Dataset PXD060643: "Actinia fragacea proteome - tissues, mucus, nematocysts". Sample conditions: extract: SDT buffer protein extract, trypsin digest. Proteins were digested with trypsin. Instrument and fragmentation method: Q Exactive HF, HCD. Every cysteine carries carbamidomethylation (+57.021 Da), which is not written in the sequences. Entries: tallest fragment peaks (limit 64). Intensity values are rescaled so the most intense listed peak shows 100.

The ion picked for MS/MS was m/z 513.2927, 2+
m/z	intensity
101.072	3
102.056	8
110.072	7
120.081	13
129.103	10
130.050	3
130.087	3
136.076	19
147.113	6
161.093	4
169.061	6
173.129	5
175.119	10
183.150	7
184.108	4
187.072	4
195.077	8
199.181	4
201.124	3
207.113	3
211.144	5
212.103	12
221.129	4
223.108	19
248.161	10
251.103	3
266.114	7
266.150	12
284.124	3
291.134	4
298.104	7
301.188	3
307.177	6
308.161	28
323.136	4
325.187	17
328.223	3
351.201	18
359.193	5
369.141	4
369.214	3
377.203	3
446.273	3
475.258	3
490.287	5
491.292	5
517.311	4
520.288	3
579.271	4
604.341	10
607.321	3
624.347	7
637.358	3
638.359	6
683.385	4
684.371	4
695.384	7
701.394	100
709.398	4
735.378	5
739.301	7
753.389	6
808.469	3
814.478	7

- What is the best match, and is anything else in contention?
    NPLPSAGTLR (confident, 99%)

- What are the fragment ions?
  175.119 y(1)
183.150 int. PL-CO
184.108 a(2)
195.077 b(2)-NH3
211.144 int. PL
212.103 b(2)
307.177 b(3)-H2O
308.161 b(3)-NH3
325.187 b(3)
351.201 y(7)²⁺
369.214 int. LPSA
446.273 y(4)
517.311 y(5)
604.341 y(6)
683.385 y(7)-H2O
684.371 y(7)-NH3
701.394 y(7)
814.478 y(8)

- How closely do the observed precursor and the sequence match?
  m/z (calc) = 513.2905; error = +4.2 ppm.

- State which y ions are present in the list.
  y1, y4, y5, y6, y7 and y8.

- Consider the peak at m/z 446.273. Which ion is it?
  For m/z 446.273, the assignment is y(4): the last 4 residues (GTLR), charge 1+.